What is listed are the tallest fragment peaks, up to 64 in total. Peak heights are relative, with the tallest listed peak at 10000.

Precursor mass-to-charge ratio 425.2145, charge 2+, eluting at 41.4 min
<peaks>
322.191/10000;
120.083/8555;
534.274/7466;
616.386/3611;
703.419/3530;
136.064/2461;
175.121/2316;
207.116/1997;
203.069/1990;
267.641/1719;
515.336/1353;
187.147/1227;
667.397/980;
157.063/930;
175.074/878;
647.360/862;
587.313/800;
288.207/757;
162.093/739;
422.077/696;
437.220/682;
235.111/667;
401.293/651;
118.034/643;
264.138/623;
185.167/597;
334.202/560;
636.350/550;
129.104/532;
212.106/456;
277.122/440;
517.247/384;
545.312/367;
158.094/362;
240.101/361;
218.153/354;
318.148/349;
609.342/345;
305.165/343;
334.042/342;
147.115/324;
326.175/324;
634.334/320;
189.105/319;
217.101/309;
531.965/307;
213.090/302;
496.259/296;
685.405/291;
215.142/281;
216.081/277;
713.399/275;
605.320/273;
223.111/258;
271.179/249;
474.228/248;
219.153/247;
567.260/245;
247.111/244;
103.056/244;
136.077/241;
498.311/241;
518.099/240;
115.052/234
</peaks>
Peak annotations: 175.12 [y1+ +R]; 322.19 [y2+ +F]; 437.22 [y3+ +D]; 534.27 [y4+ +P]; 267.64 [y4++]; 647.36 [y5+ +I]; 203.07 [b2+ +SD]; 158.09 [y1-NH3+]; 305.17 [y2-NH3+]; 517.25 [y4-NH3+]; 175.07 [a2+]; 213.09 [PD internal]; 326.18 [DIP internal]; 120.08 [F immonium]
Likeliest peptide: SDIPDFR (99%)
Modified residues: none
Theoretical neutral mass: 848.4028 Da
Protein: Large ribosomal subunit protein bL19 (rplS, A0AB35FYD0)
Residues: 17-23
Residues the ladder does not order: S1-D2

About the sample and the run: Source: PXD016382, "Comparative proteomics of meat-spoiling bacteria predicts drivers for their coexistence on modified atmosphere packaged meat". Sample details: material: bacterial cells; medium: meat simulation medium; time: exponential growth phase. The peptides result from digestion with trypsin. Which instrument and fragmentation? Q Exactive HF-X and HCD.